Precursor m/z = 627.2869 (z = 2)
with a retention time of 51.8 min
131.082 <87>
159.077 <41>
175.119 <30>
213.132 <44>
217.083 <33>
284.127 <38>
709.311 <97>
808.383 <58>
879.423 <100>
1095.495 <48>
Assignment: SASEAVEEFER, probability 0.99
Modified residues: none | Formula: C52H80N14O22 | Calculated mass: 1252.5572 Da | Share of listed intensity explained: 86% | Bond coverage: 5 of 10 | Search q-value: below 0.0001 | Protein: Uncharacterized protein (F6W70_12195, A0AAD3ZY80) | Residues: 2-12 | Neutral mass: 1252.559 Da | Residues the ladder does not order: S1-A2, S3-E4, E7-E10
Annotation: {"131.082": "a2", "159.077": "b2", "175.119": "y1", "217.083": "internal-SE", "709.311": "y5", "808.383": "y6", "879.423": "y7", "1095.495": "y9"}

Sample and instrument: The sample derives from Microbacterium sp. Recorded for this sample: strain: Viu2A. The peptides result from digestion with trypsin. MS/MS acquired on Q Exactive HF.